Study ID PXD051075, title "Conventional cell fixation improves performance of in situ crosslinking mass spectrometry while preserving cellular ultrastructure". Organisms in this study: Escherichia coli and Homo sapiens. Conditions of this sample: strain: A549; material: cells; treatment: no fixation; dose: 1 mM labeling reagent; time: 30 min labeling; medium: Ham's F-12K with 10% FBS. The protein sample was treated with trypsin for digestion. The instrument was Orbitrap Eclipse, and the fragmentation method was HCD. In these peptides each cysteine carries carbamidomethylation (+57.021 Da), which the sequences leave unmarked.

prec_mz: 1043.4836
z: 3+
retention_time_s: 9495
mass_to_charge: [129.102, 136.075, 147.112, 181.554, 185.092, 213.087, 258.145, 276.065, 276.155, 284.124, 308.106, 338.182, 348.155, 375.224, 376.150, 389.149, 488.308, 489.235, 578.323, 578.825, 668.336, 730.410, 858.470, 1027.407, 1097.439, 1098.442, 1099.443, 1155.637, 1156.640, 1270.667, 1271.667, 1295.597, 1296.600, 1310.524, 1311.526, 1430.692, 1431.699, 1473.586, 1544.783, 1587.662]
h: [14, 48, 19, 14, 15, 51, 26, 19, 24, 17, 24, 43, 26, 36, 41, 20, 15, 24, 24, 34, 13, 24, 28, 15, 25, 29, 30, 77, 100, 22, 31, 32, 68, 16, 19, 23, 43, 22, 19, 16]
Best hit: FMN[Deamidated]SGQTCVAPDYILCDPSIQNQIVEK, 75%; or FMNSGQ[Deamidated]TCVAPDYILCDPSIQNQIVEK, 10%
The peaks do not settle the modification site.
Protein match: Aldehyde dehydrogenase, dimeric NADP-preferring (ALDH3A1, P30838)
Protein positions: 237-263
What each peak is (top candidate): [(147.112, "y1"), (276.155, "y2"), (375.224, "y3"), (488.308, "y4"), (730.410, "y6"), (858.470, "y7"), (1155.637, "y10"), (578.323, "y10++"), (1270.667, "y11"), (1430.692, "y12"), (1097.439, "b10"), (129.102, "y1-H2O"), (258.145, "y2-H2O"), (284.124, "int APD"), (376.150, "int PDY"), (389.149, "int LCD"), (489.235, "int PDYI"), (668.336, "int PSIQNQ"), (136.075, "immonium Y"), (1098.442, "b10 isotope"), (1099.443, "b10 2nd isotope"), (1156.640, "y10 isotope"), (1271.667, "y11 isotope")]